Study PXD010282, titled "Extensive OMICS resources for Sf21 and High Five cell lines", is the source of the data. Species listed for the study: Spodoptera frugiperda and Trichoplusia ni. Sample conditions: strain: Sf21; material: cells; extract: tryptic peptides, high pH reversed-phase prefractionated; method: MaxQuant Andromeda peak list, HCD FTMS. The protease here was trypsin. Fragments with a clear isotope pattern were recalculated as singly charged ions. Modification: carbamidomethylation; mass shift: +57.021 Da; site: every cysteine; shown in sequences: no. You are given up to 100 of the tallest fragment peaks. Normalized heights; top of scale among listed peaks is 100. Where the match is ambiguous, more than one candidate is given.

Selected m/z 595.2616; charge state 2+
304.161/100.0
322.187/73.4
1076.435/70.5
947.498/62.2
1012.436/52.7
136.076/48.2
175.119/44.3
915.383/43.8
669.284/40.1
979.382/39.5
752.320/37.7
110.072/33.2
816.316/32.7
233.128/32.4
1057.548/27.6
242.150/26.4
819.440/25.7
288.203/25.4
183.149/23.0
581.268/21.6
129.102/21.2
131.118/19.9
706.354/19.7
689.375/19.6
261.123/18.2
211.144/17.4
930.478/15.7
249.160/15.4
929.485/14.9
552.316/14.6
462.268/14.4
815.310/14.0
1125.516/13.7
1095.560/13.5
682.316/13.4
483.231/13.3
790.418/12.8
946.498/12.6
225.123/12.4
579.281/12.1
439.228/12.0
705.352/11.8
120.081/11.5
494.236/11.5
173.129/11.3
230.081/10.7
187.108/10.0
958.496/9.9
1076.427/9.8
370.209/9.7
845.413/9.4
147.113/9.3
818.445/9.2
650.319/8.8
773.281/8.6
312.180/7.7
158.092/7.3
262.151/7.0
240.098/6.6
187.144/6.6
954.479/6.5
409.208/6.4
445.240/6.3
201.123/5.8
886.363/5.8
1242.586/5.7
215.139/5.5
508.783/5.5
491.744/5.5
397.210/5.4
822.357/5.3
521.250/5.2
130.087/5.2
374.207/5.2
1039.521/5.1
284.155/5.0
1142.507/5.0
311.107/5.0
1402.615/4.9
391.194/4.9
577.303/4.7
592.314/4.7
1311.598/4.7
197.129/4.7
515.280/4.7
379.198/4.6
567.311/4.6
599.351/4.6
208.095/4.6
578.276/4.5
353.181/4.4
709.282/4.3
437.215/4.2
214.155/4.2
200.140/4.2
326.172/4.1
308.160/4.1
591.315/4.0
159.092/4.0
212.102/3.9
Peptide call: LPYM(ox)YSDER (very strong)
PTMs: oxidation on M4; Calculated monoisotopic mass: 1188.5121 Da; Precursor error: -2.9 ppm; Share of listed intensity explained: 37%; Bond coverage: 6 of 8; Precursor neutral mass: 1188.509 Da; Residues whose order the peaks leave open: Y5-D7
Peaks accounted for: {"immonium Y": 136.08, "y1-NH3": 158.09, "y1": 175.12, "a2": 183.15, "b2": 211.14, "y2": 304.16, "b3": 374.21, "y5": 669.28, "y6-CH4SO": 752.32, "internal-PYM(ox)YSD": 773.28, "y6": 816.32, "b7": 886.36, "y7-CH4SO": 915.38, "y7": 979.38, "y8-CH4SO": 1012.44, "y8": 1076.44}